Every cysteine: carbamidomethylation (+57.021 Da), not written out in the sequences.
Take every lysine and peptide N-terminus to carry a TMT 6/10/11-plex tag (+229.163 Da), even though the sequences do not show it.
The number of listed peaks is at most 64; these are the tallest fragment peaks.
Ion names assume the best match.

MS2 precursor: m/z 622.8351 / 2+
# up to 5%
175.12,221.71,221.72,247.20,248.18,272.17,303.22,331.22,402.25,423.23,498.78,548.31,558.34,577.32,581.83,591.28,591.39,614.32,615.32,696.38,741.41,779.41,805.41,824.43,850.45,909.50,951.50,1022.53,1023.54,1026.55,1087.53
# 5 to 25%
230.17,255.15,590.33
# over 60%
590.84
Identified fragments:
175.12	y1
230.17	tag ion
255.15	y2-NH3
272.17	y2
303.22	a1
331.22	b1
402.25	b2
423.23	y4-NH3
590.84	precursor-CH4SO++
614.32	precursor-NH3++
696.38	y7
741.41	b6-CH4SO
779.41	y8-CH4SO
805.41	b6
850.45	y9-CH4SO
909.50	b8-CH4SO
Proposed sequence: TAM(ox)GQAPAPR, probability 0.90
Calculated monoisotopic mass: 1243.6546 Da
Error: +0.8 ppm
Backbone bonds with an ion: 6 of 9
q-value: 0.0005

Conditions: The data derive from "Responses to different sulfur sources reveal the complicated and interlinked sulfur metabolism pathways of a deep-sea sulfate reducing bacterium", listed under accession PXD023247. Sampled organism(s): Oceanidesulfovibrio marinus. The sample: run type: fraction series; strain: CS1; material: cells. The peptides result from digestion with trypsin. Spectra were acquired by HCD fragmentation; the instrument was Q Exactive Plus.